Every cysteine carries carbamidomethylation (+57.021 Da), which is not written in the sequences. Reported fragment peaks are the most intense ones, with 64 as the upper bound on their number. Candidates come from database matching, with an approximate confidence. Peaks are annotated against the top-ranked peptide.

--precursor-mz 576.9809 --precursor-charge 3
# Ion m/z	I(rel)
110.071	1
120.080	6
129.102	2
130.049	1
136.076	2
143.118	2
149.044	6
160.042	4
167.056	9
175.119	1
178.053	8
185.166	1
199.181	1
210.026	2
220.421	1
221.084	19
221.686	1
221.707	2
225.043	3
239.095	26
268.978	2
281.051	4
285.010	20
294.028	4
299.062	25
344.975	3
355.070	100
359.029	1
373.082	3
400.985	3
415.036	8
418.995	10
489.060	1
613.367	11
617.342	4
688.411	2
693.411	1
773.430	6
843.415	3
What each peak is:
m/z 613.367: y5
m/z 773.430: b7
m/z 120.080: b2-NH3²⁺
m/z 617.342: b5
m/z 843.415: y7
m/z 175.119: y1
Plausible peptides:
  VRDVFVGIDDPEVLR, good, 90%
Modified residues: none
Chemical formula: C77H125N21O24
Calculated mass: 1727.9206 Da
Mass error: +0.1 ppm
Cleavages seen: 5 of 14
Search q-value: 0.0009

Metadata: Digested with trypsin. MS/MS acquired on Orbitrap Fusion. Note that fragments of known charge are reported as if singly charged.